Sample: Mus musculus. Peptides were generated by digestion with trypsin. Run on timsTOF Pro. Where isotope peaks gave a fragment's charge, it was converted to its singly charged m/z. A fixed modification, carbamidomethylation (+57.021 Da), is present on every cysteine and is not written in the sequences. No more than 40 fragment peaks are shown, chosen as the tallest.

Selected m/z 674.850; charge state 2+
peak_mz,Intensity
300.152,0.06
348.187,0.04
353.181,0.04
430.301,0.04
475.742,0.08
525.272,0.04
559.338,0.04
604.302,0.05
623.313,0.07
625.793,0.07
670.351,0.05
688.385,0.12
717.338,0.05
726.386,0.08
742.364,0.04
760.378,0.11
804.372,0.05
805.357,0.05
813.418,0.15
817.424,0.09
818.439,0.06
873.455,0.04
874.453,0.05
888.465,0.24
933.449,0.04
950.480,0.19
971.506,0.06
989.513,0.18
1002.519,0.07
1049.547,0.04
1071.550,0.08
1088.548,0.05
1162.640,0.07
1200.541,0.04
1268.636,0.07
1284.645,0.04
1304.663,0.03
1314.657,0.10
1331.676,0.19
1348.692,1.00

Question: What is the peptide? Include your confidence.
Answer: ADLVHSHIQSNK
Conf.: 99%
Also possible: none in contention

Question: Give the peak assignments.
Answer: 300.152 (b3) | 348.187 (y3) | 475.742 (y8²⁺) | 525.272 (y9²⁺) | 623.313 (b6) | 726.386 (y6) | 742.364 (b7-H2O) | 760.378 (b7) | 813.418 (y7) | 873.455 (b8) | 933.449 (y8-NH3) | 950.480 (y8) | 1049.547 (y9) | 1088.548 (b10) | 1162.640 (y10) | 1348.692 (p)

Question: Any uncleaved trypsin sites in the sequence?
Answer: The peptide contains none.

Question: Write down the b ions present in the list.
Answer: b3, b6, b7, b8 and b10.

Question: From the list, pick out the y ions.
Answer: y3, y6, y7, y8, y9 and y10.

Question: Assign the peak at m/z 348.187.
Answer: Assignment for m/z 348.187: y3, i.e. the last 3 residues (SNK), charge 1+.